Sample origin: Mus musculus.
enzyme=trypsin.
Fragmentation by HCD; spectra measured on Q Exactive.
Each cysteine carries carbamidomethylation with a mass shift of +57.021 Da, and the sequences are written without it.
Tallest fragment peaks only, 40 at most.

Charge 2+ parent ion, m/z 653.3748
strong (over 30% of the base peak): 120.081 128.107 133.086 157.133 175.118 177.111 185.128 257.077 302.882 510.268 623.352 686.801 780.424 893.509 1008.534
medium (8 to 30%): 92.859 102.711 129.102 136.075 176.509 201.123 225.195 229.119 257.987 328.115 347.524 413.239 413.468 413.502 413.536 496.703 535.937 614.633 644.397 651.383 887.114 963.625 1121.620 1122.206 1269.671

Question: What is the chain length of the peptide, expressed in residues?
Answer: Number of residues: 11.

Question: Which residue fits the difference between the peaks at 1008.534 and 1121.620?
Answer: The distance between the peaks is 113.086, which fits the residue mass of leucine or isoleucine (L/I), 113.084.

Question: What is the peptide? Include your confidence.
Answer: {"LALDIEIVTYR": 0.99}

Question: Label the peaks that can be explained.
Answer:
- immonium Y, 136.075
- a2, 157.133
- y1, 175.118
- b2, 185.128
- b4, 413.239
- y5, 651.383
- y6, 780.424
- y7, 893.509
- y8, 1008.534
- y9, 1121.620

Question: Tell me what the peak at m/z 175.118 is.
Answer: m/z 175.118 is due to y1, that is, the last residue (R), charge 1+.

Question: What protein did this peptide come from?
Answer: Keratin, type II cuticular Hb4 (Krt84, Q99M73), residues 464 to 474.

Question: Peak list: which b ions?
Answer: b2 and b4.

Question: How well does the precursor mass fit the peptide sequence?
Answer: m/z calculated: 653.3743. Resulting error: +0.8 ppm.